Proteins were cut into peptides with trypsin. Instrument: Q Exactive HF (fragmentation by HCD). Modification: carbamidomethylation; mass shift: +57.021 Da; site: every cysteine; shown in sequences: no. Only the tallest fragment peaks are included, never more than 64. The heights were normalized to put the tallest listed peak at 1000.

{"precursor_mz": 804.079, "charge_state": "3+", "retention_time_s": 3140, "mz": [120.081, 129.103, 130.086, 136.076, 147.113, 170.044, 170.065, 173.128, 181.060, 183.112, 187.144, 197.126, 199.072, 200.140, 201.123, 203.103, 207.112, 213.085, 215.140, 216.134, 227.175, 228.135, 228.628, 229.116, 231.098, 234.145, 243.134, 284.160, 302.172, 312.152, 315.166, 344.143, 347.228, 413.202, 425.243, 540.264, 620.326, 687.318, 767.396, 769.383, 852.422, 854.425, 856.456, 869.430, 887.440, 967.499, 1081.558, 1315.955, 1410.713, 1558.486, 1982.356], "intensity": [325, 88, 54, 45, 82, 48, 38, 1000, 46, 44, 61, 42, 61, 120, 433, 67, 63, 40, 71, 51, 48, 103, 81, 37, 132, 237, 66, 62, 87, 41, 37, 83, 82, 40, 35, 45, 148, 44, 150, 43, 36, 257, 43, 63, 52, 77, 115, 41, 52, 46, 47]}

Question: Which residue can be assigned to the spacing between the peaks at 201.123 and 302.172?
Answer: Peak-to-peak difference 101.049; matches threonine (T), residue mass 101.048.

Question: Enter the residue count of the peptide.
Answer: Peptide length = 22 residues.

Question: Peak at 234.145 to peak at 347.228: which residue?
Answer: Gap 113.083: leucine or isoleucine (L/I), residue mass 113.084.

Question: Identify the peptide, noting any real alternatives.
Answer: SLTELDDLLESLNLSFGTDISK
ID confidence: 99%

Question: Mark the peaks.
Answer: 147.113 [y1]; 234.145 [y2]; 347.228 [y3]; 620.326 [y6]; 767.396 [y7]; 854.425 [y8]; 967.499 [y9]; 1081.558 [y10]; 1410.713 [y13]; 201.123 [b2]; 302.172 [b3]; 887.440 [b8]; 129.103 [y1-H2O]; 130.086 [y1-NH3]; 216.134 [y2-H2O]; 183.112 [b2-H2O]; 284.160 [b3-H2O]; 413.202 [b4-H2O]; 869.430 [b8-H2O]; 173.128 [a2]; 187.144 [int. LT-CO]; 200.140 [int. LN-CO]; 203.103 [int. TE-CO]; 213.085 [int. TE-H2O]; 215.140 [int. LT]; 227.175 [int. LL]; 228.135 [int. LN]; 229.116 [int. LD]; 231.098 [int. TE]; 243.134 [int. EL]; 315.166 [int. SLN]; 344.143 [int. LDD]; 120.081 [immonium F]

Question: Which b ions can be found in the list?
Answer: b2, b3 and b8.